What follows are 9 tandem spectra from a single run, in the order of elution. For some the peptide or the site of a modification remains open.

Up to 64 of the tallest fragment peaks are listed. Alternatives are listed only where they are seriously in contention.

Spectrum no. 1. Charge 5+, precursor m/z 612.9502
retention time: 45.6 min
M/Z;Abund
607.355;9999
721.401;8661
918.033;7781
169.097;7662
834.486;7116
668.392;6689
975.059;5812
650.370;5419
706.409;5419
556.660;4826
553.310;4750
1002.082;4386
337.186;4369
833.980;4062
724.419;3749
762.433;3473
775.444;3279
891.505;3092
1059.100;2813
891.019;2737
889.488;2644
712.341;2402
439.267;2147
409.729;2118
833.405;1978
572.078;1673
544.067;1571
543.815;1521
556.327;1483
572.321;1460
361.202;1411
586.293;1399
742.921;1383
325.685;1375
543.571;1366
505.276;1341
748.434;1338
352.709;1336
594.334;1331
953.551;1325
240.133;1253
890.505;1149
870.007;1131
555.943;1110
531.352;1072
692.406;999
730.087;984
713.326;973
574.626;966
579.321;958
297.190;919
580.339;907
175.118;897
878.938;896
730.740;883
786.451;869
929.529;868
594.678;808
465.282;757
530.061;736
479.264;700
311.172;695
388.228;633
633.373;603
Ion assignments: 531.352: y5; 833.980: y15²⁺; 556.327: y15³⁺; 918.033: y17²⁺ +PA; 953.551: y18²⁺ +A; 1002.082: y19²⁺ +P; 668.392: y19³⁺; 724.419: y21³⁺ +PA; 553.310: b5; 650.370: b6 +P; 325.685: b6²⁺; 721.401: b7 +A; 361.202: b7²⁺; 409.729: b8²⁺ +P; 889.488: b9 +A; 240.133: int PAA; 297.190: int PAK; 311.172: int PAAA; 337.186: int APAP; 465.282: int PAPAK; 479.264: int PAAAPA; 505.276: int PAPAPA; 556.660: y15³⁺ 13C; 834.486: y15²⁺ 13C
Match: K[GG]PAAAPAPAPAPAPAPAKPKEEKIDLSAIK at M+1
Confidence: 85%

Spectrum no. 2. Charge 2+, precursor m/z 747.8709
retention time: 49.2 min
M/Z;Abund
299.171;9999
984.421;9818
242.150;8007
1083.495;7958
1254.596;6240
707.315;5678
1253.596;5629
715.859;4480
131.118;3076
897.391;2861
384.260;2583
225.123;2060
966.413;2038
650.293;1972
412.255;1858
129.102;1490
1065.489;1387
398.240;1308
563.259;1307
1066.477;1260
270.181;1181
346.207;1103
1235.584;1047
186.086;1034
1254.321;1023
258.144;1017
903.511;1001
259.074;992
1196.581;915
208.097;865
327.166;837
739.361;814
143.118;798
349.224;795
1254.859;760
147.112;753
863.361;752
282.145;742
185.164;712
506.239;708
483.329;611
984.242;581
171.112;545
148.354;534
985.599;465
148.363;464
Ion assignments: 147.112: y1 +K; 346.207: y3 +AQ; 506.239: y4 +C[Carbamidomethyl]; 563.259: y5 +G; 650.293: y6 +S; 707.315: y7 +G; 897.391: y8 +W[Trp->Kynurenin]; 984.421: y9 +S; 1083.495: y10 +V; 1196.581: y11 +I; 1253.596: y12 +G; 242.150: b2 +LQ; 299.171: b3 +G; 412.255: b4 +I; 129.102: y1-H2O; 258.144: y2-NH3; 966.413: y9-H2O; 1235.584: y12-H2O; 225.123: b2-NH3; 282.145: b3-NH3; 384.260: a4; 739.361: p-NH3²⁺; 143.118: int GI-CO; 171.112: int GI; 186.086: int QG; 270.181: int GIV; 398.240: int QGIV; 1254.596: y12 13C
Match: LQGIVSW[Trp->Kynurenin]GSGC[Carbamidomethyl]AQK
Confidence: 90%

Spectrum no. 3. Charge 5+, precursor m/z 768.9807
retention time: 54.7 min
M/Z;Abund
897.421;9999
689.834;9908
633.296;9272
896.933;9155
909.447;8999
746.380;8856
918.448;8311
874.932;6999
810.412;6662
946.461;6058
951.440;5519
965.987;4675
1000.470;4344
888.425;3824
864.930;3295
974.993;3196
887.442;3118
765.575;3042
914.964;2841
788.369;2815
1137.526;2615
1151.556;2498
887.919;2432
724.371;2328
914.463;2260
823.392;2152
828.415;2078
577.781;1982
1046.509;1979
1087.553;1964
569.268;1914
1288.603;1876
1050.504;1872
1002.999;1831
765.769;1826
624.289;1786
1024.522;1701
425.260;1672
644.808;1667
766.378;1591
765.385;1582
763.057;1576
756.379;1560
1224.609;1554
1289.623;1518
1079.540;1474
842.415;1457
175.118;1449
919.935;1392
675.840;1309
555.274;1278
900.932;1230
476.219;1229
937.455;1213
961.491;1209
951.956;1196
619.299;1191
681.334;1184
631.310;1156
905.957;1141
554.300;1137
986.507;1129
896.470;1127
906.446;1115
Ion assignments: 175.118: y1 +R; 425.260: y3 +HI; 554.300: y4 +E; 788.369: y6 +SM[Oxidation]; 951.440: y7 +Y; 476.219: y7²⁺; 1050.504: y8 +V; 1151.556: y9 +T; 1288.603: y10 +H; 644.808: y10²⁺; 823.392: y13²⁺ +DNK; 896.933: y14²⁺ +F; 946.461: y15²⁺ +V; 631.310: y15³⁺; 1002.999: y16²⁺ +L; 1046.509: y17²⁺ +S; 828.415: b7; 1000.470: b9 +GD; 1137.526: b10 +H; 569.268: b10²⁺; 633.296: b11²⁺ +Q; 689.834: b12²⁺ +L; 746.380: b13²⁺ +L; 810.412: b14²⁺ +Q; 874.932: b15²⁺ +E; 918.448: b16²⁺ +S; 974.993: b17²⁺ +L; 1024.522: b18²⁺ +V; 724.371: y6-CH4SO; 887.442: y7-CH4SO; 986.507: y8-CH4SO; 1087.553: y9-CH4SO; 1224.609: y10-CH4SO; 864.930: y14-CH4SO²⁺; 887.919: y14-H2O²⁺; 888.425: y14-NH3²⁺; 914.463: y15-CH4SO²⁺; 937.455: y15-H2O²⁺; 624.289: b11-H2O²⁺; 681.334: b12-NH3²⁺; 909.447: b16-H2O²⁺; 965.987: b17-H2O²⁺; 765.385: p-NH3⁵⁺; 914.964: y15-CH4SO²⁺ 13C
Match: SNIDRLEGDHQLLQESLVFDNKHTVYSM[Oxidation]EHIR at M+1
Confidence: 99%

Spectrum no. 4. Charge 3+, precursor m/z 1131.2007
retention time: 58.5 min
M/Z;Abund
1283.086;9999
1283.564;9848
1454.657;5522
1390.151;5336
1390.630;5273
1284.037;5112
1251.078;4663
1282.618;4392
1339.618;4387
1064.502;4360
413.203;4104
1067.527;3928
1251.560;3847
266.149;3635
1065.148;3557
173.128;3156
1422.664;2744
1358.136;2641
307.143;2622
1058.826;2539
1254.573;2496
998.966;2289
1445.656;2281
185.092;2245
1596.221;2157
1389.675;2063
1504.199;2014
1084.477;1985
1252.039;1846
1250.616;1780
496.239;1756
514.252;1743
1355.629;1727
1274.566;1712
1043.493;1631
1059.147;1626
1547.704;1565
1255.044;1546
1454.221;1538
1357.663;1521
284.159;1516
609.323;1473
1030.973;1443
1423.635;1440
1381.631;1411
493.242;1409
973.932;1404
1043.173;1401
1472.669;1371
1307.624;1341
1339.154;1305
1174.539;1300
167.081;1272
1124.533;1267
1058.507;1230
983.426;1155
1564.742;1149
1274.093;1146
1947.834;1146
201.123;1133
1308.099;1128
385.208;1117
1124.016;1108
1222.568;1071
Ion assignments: none
Match: unassigned

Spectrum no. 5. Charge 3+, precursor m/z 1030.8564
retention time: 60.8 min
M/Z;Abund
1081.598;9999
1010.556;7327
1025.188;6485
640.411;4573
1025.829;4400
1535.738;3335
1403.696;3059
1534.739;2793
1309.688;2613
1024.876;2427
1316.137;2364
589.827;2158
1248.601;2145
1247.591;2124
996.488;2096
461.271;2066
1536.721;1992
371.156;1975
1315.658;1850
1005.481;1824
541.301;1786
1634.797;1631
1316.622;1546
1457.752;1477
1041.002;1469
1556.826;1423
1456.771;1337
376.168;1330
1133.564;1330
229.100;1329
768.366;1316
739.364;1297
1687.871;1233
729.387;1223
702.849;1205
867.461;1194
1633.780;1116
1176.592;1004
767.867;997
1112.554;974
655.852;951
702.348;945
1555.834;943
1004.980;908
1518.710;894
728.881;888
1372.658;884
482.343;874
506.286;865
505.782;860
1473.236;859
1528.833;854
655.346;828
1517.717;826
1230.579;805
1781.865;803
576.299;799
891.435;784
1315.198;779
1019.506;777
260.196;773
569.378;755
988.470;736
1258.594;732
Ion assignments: none
Match: unidentified

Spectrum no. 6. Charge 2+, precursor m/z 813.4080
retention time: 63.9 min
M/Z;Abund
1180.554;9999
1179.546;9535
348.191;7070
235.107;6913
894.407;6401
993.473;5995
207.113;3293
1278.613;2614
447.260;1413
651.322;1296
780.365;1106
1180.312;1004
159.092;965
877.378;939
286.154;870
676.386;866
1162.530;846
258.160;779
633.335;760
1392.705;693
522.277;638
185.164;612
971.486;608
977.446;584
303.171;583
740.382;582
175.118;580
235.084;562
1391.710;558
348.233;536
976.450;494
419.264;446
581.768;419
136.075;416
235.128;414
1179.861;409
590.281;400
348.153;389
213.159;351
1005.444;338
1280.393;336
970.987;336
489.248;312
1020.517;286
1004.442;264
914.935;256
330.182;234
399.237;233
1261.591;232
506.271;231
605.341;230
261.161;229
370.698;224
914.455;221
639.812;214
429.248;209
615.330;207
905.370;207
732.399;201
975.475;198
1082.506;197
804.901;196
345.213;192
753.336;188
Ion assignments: 175.118: y1 +R; 522.277: y4 +D[Dehydrated]HL; 651.322: y5 +E; 780.365: y6 +E; 894.407: y7 +N; 993.473: y8 +V; 1179.546: y9 +W; 590.281: y9²⁺; 1278.613: y10 +V; 639.812: y10²⁺; 1391.710: y11 +L; 235.107: b2 +SF; 348.191: b3 +L; 447.260: b4 +V; 633.335: b5 +W; 732.399: b6 +V; 975.475: b8 +NE; 877.378: y7-NH3; 976.450: y8-NH3; 1162.530: y9-NH3; 581.768: y9-NH3²⁺; 1261.591: y10-NH3; 330.182: b3-H2O; 429.248: b4-H2O; 615.330: b5-H2O; 207.113: a2; 419.264: a4; 605.341: a5; 804.901: p-NH3²⁺; 185.164: int LV-CO; 213.159: int LV; 235.084: int D[Dehydrated]H; 258.160: int VW-CO; 261.161: int FL; 286.154: int VW; 399.237: int LVW; 159.092: immonium W; 977.446: y8-NH3 13C; 1180.554: y9 13C; 1392.705: y11 13C
Match: SFLVWVNEED[Dehydrated]HLR
Confidence: 85%

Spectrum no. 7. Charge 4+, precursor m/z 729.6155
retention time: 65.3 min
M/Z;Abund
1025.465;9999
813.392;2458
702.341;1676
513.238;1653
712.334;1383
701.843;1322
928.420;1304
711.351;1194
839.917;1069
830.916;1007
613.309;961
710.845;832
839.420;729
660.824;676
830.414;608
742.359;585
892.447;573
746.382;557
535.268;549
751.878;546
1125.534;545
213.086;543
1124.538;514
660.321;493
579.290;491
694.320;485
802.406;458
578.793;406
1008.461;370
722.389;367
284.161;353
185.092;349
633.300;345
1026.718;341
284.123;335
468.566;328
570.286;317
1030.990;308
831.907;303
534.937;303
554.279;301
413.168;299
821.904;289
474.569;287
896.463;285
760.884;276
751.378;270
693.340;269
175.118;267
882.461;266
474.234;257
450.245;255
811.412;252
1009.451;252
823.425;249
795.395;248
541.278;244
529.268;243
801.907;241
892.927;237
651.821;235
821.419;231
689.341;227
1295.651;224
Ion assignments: 175.118: y1 +R; 450.245: y3 +QF; 613.309: y4 +Y; 742.359: y5 +E; 813.392: y6 +A; 928.420: y7 +D; 1025.465: y8 +P; 513.238: y8²⁺; 1124.538: y9 +V; 722.389: b6; 578.793: b10²⁺; 660.321: b11²⁺ +Y; 710.845: b12²⁺ +T; 474.234: b12³⁺; 839.420: b15²⁺ +VTG; 1008.461: y8-NH3; 689.341: y12-H2O²⁺; 570.286: b10-NH3²⁺; 651.821: b11-NH3²⁺; 701.843: b12-H2O²⁺; 702.341: b12-NH3²⁺; 751.378: b13-H2O²⁺; 751.878: b13-NH3²⁺; 801.907: b14-H2O²⁺; 802.406: b14-NH3²⁺; 830.414: b15-H2O²⁺; 830.916: b15-NH3²⁺; 185.092: int PD-CO; 213.086: int PD; 284.123: int PDA; 413.168: int PDAE; 474.569: b12³⁺ 13C; 579.290: b10²⁺ 13C; 660.824: b11²⁺ 13C; 711.351: b12²⁺ 13C; 839.917: b15²⁺ 13C; 1125.534: y9 13C
Match: HNKTQITTTMYTVTGLVPDAEYQFR at M+1
Confidence: 99%

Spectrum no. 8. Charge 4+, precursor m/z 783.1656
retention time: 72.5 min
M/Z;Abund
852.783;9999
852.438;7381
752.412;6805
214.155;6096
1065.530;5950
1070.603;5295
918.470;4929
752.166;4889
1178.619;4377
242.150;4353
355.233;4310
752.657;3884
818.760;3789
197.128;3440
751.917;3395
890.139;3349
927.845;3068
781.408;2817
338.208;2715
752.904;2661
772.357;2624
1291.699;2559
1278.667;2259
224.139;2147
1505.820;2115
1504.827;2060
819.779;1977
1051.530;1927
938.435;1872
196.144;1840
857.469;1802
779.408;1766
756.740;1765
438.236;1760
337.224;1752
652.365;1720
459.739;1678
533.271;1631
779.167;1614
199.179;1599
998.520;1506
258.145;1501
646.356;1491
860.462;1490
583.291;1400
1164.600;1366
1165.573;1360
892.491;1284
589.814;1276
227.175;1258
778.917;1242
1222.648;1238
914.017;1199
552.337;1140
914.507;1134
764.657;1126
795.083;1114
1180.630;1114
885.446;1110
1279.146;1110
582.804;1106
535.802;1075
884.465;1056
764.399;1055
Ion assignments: 438.236: y3 +YQK; 652.365: y5 +TL; 781.408: y6 +E; 918.470: y7 +H; 459.739: y7²⁺; 1065.530: y8 +F; 533.271: y8²⁺; 1178.619: y9 +L; 589.814: y9²⁺; 1291.699: y10 +I; 646.356: y10²⁺; 1504.827: y13 +GGV; 752.904: y13²⁺; 242.150: b2 +QL; 355.233: b3 +L; 258.145: y2-NH3; 224.139: b2-H2O; 337.224: b3-H2O; 338.208: b3-NH3; 552.337: b5-NH3; 852.438: b8-H2O; 1222.648: b11-NH3; 214.155: a2; 778.917: p-NH3⁴⁺; 199.179: int LL-CO; 227.175: int LL; 779.167: p-NH3⁴⁺ 13C; 1505.820: y13 13C
Match: QLLLTADDRVNP[Oxidation]C[Carbamidomethyl]IGGVILFHETLYQK
Confidence: 35%

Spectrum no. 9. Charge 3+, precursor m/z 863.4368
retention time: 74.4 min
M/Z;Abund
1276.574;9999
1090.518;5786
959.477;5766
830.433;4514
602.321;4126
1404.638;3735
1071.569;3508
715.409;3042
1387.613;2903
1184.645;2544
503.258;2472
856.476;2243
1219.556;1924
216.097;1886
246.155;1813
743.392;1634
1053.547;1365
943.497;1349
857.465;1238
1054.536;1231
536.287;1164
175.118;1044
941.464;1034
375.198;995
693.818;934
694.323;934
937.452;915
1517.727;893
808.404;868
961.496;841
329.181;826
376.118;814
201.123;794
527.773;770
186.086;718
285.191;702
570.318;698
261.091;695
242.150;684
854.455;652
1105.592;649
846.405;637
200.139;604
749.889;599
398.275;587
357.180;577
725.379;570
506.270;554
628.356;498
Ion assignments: 175.118: y1 +R; 246.155: y2 +A; 375.198: y3 +E; 503.258: y4 +Q; 602.321: y5 +V; 715.409: y6 +I; 830.433: y7 +D; 959.477: y8 +E; 1090.518: y9 +M; 1219.556: y10 +E; 1276.574: y11 +G; 1404.638: y12 +Q; 1517.727: y13 +I; 285.191: b2 +KK[Formyl]; 398.275: b3 +L; 743.392: b6 +ETD; 856.476: b7 +I; 943.497: b8 +S; 1071.569: b9 +Q; 536.287: b9²⁺; 1184.645: b10 +I; 749.889: b13²⁺ +QGE; 937.452: b16²⁺ +MED; 941.464: y8-H2O; 1387.613: y12-NH3; 693.818: y12-H2O²⁺; 725.379: b6-H2O; 1053.547: b9-H2O; 1054.536: b9-NH3; 527.773: b9-NH3²⁺; 186.086: int QG; 201.123: int IS; 216.097: int SQ; 242.150: int QI; 261.091: int EM; 329.181: int ISQ; 376.118: int MED; 694.323: y12-H2O²⁺ 13C
Match: KK[Formyl]LETDISQIQGEMEDIVQEAR
Confidence: 45%
Alternatives: [Formyl]-KKLETDISQIQGEMEDIVQEAR (confidence 40%); K[Formyl]KLETDISQIQGEMEDIVQEAR (confidence 5%)
The site of the modification is ambiguous.

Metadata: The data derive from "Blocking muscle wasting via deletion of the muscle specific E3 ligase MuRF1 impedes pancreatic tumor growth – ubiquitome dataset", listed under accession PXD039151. The sample comes from Mus musculus. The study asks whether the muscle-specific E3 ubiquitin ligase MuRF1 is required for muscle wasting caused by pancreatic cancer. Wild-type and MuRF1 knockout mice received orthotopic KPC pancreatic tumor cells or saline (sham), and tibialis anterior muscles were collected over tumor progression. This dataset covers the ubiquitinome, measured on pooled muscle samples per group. Conditions of this sample: material: tibialis anterior muscle (pooled); extract: diGly (K-ε-GG) ubiquitin remnant peptide enrichment. Digestion enzyme: trypsin. Acquired on Orbitrap Fusion Lumos with HCD.